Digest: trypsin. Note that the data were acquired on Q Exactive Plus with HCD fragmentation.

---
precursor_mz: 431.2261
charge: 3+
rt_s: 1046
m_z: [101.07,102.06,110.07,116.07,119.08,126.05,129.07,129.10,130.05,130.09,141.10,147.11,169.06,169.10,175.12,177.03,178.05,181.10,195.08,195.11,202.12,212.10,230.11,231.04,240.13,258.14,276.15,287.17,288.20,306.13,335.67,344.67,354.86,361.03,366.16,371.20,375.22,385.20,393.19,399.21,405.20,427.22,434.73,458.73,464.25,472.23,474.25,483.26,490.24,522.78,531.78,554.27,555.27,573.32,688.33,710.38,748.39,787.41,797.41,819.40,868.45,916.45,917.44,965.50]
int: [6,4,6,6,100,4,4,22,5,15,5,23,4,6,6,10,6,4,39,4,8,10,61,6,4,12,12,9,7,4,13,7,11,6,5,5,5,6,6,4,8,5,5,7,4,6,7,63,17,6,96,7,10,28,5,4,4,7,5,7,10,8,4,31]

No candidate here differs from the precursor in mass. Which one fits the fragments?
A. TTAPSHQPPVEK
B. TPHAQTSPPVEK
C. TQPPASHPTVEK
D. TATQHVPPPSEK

Chosen: C (TQPPASHPTVEK). Matches among the b and y ions: 4 for A, 4 for B, 15 for C and 2 for D.

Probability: 99%
Ion assignments: 531.78 y10++, 483.26 y9++, 230.11 b2+, 965.50 y9+, 573.32 y5+, 147.11 y1+, 129.10 y1-H2O+, 490.24 int PPASH, 130.09 y1-NH3+, 276.15 y2+, 258.14 y2-H2O+, 354.86 y10+++, 212.10 b2-H2O+, 868.45 y8+, 287.17 y5++, 202.12 a2+, 474.25 y9-H2O++, 101.07 imm Q, 169.10 int PA, 393.19 int PASH, 522.78 y10-H2O++, 110.07 imm H, 797.41 y7+, 141.10 int PA-CO, 434.73 y8++, 375.22 y3+, 427.22 int PTVE, 195.11 int PP, 102.06 imm E, 399.21 y7++, 917.44 b9+, 710.38 y6+